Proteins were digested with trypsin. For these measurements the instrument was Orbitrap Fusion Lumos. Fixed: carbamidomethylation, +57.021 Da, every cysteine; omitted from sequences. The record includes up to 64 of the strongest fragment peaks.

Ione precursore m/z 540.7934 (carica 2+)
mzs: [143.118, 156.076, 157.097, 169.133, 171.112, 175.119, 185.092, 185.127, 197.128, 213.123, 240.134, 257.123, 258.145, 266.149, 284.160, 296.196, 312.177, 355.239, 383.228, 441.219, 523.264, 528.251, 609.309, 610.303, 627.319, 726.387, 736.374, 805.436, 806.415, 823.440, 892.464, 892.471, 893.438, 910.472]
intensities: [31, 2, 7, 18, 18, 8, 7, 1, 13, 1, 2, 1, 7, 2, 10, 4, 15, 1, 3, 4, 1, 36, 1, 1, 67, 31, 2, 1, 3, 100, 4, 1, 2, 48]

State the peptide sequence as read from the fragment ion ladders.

Precursor (2+) at m/z 540.7934: neutral mass 1079.572 Da.

y ions, from the C-terminus, starting at water plus a proton (19.018):
y1 175.119: +156.101 = R
y2 312.177: +137.058 = H
y3 441.219: +129.042 = E
y4 528.251: +87.032 = S
y5 627.319: +99.068 = V
y6 726.387: +99.068 = V
y7 823.440: +97.053 = P
y8 910.472: +87.032 = S
Gap between the last y ion and the whole peptide (MH+): 170.11 = possibly A + V, or G + L/I (order not shown)

For the b series, read from the N-terminus and start from a proton (1.007):
b2 171.112: +170.105 = possibly A + V, or G + L/I (order not shown)
b3 258.145: +87.033 = S

The steps fix [170.105 Da]SPVVSEHR, where a mass stands for residues that they leave open.

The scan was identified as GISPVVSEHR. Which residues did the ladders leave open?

GI weighs 170.106, for the gap of 170.105.
Its calculated mass is 1079.572 Da, and the precursor gives 1079.572.

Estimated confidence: secure, 99%
Peak annotations: 143.118 = a2, 157.097 = internal-SP-CO, 169.133 = internal-PV-CO, 171.112 = b2, 175.119 = y1, 185.092 = internal-SP, 197.128 = internal-PV, 240.134 = b3-H2O, 258.145 = b3, 266.149 = internal-SPV-H2O, 284.160 = internal-SPV, 296.196 = internal-PVV, 312.177 = y2, 383.228 = internal-SPVV, 441.219 = y3, 528.251 = y4, 609.309 = y5-H2O, 627.319 = y5, 726.387 = y6, 805.436 = y7-H2O, 806.415 = y7-NH3, 823.440 = y7, 892.464 = y8-H2O, 893.438 = y8-NH3, 910.472 = y8